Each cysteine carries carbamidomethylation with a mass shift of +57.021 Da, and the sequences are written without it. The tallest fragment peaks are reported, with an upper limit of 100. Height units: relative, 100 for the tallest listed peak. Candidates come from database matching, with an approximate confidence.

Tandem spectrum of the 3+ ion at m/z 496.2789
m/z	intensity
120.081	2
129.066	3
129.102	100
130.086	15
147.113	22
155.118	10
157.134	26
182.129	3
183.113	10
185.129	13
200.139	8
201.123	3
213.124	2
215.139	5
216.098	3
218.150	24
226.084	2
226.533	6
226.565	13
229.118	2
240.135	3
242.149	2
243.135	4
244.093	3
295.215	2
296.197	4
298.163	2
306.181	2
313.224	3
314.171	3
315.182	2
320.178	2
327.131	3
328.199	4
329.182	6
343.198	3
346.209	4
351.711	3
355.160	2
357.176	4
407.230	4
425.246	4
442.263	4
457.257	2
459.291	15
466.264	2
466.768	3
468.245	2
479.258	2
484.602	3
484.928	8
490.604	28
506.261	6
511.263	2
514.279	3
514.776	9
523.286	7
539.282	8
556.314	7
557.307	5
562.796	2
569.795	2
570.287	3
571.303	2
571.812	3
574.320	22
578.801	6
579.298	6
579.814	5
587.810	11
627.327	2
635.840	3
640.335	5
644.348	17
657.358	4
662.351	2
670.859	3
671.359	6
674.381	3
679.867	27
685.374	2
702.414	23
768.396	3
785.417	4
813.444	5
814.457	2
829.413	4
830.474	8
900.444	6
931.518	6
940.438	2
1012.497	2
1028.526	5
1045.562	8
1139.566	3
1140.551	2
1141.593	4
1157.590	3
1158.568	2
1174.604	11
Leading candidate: KAIENTQKDLQAK [confident]
Modified residues: none; Formula: C63H111N19O22; Calculated monoisotopic mass: 1485.8151 Da; Mass error: -0.2 ppm; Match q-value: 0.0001; Protein match: Uncharacterized protein (Ferpe_1916, H9UEM2); Residues: 243-255; Taxon: Fervidobacterium pennivorans
Identified fragments: 129.102: y1-H2O; 130.086: y1-NH3; 147.113: y1; 157.134: internal AI-CO; 182.129: b2-H2O; 183.113: b2-NH3; 185.129: internal AI; 200.139: b2; 201.123: y2-NH3; 213.124: b4-NH3²⁺; 215.139: internal IE-CO; 216.098: internal NT; 218.150: y2; 226.084: internal EN-H2O; 229.118: internal DL; 242.149: internal LQ; 243.135: internal IE; 244.093: internal EN; 295.215: b3-H2O; 296.197: b3-NH3; 313.224: b3; 314.171: internal AIE; 320.178: b6-H2O²⁺; 328.199: y3-H2O; 329.182: b6²⁺; 343.198: y6-NH3²⁺; 346.209: y3; 351.711: y6²⁺; 357.176: internal IEN; 407.230: y7-NH3²⁺; 442.263: b4; 457.257: b8²⁺; 459.291: y4; 466.264: y8²⁺; 490.604: prec-NH3³⁺; 506.261: b9-NH3²⁺; 514.279: y9-H2O²⁺; 514.776: b9²⁺; 523.286: y9²⁺; 539.282: b5-NH3; 556.314: b5; 562.796: b10-NH3²⁺; 574.320: y5; 578.801: y10-H2O²⁺; 579.298: y10-NH3²⁺; 587.810: y10²⁺; 635.840: y11-NH3²⁺; 640.335: b6-NH3; 644.348: y11²⁺; 657.358: b6; 662.351: b12-NH3²⁺; 670.859: b12²⁺; 671.359: y12-NH3²⁺; 679.867: y12²⁺; 702.414: y6; 768.396: b7-NH3; 785.417: b7; 813.444: y7-NH3; 830.474: y7; 931.518: y8; 1028.526: b9; 1045.562: y9; 1157.590: y10-NH3; 1174.604: y10

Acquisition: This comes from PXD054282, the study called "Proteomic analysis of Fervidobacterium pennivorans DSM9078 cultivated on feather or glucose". organism=Fervidobacterium pennivorans DSM 9078. Sample details: strain: DSM 9078; genome: CP003260. Proteins were digested with trypsin. The experiment used Orbitrap Exploris 480 as its mass spectrometer.